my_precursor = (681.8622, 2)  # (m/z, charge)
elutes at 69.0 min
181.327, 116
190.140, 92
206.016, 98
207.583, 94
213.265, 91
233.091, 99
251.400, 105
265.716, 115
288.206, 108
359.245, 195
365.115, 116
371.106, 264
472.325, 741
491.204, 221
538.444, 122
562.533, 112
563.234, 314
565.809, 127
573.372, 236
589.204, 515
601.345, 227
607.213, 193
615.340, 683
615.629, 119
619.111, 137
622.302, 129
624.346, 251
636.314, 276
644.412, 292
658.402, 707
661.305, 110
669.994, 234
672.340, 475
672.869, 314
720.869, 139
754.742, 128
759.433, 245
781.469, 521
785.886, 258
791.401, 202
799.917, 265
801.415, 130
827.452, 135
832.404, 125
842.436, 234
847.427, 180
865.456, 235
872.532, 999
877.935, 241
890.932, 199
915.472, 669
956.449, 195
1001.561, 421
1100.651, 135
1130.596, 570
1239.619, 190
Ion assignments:
m/z 491.20: y4
m/z 672.87: parent-H2O++
m/z 759.43: b8
m/z 872.53: b9
m/z 1001.56: b10
m/z 1130.60: b11
Putative peptide: IIGFGSALLEEVD
Posterior probability: 55%
Precursor neutral mass: 1361.710 Da

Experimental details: The biological source of the sample is Homo sapiens. Recorded for this sample: material: cerebral cortex; time: adult. enzyme=trypsin. The peptide ions were fragmented by CID; the mass spectrometer was LTQ Orbitrap Velos.